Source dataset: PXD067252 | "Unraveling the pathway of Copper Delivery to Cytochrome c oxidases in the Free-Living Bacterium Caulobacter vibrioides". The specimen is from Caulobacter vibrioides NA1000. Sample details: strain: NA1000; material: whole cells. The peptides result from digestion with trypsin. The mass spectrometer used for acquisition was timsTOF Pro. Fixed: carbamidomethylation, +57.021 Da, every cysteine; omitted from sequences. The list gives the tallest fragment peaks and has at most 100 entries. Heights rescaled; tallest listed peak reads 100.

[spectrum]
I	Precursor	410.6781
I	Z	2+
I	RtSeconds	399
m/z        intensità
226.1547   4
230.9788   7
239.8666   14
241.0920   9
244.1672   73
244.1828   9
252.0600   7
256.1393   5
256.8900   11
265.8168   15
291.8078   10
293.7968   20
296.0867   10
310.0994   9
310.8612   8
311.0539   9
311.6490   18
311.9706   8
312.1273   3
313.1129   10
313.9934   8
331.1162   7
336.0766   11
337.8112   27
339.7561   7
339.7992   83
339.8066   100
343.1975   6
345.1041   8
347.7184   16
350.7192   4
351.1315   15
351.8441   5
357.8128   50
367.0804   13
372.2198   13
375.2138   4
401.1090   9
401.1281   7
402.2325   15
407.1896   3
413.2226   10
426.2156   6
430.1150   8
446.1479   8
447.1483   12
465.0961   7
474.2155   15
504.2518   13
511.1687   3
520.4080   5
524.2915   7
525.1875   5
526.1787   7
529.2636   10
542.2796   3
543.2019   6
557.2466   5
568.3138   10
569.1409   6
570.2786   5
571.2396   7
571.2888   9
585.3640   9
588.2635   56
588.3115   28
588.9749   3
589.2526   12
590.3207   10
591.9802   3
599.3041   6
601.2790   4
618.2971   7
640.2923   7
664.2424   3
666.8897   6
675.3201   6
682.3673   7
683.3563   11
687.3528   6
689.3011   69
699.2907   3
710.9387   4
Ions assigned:
226.1547,y2-H2O
244.1672,y2
345.1041,internal NDD
474.2155,y4
571.2396,y5-NH3
588.2635,y5
689.3011,y6
What it could be:
1) MTNDDPK [98%]
Elemental formula: C32H53N9O14S
Error: -2.0 ppm
Share of listed intensity explained: 21%
Cleavages seen: 4 of 6
Source protein: Disulfide bond formation protein B (CCNA_02279, A0A0H3CBN9)
Position in protein: 1-7
Observed mass: 819.342 Da
Order not fixed by the main ion series: P6-K7